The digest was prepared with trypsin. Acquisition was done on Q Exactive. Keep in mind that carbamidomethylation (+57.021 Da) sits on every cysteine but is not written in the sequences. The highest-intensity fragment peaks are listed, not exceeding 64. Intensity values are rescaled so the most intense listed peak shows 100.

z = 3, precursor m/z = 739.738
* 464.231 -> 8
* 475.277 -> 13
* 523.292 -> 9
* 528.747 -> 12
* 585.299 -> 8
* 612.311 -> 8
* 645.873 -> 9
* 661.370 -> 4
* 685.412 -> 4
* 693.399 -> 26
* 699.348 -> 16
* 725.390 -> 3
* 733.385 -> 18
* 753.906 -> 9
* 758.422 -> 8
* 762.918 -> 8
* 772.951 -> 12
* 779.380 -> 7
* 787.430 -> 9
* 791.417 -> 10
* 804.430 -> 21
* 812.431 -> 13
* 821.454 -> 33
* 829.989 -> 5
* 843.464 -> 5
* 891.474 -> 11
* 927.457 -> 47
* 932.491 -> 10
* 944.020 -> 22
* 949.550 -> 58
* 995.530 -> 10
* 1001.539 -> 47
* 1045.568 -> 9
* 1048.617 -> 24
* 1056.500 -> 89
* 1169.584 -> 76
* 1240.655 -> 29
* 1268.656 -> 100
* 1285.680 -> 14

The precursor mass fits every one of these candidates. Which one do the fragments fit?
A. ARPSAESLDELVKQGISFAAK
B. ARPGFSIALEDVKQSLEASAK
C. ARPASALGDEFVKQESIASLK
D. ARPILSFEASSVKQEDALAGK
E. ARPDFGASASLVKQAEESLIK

The answer is A.

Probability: 99%
Peak assignments: 523.292 y5; 693.399 y7; 821.454 y8; 949.550 y9; 475.277 y9^2+; 1048.617 y10; 645.873 y12^2+; 995.530 y19^2+; 612.311 b6; 699.348 b7; 812.431 b8; 927.457 b9; 464.231 b9^2+; 1056.500 b10; 528.747 b10^2+; 1169.584 b11; 585.299 b11^2+; 1268.656 b12; 762.918 b14^2+; 791.417 b15^2+; 891.474 b17^2+; 804.430 y8-NH3; 753.906 b14-H2O^2+; 1240.655 a12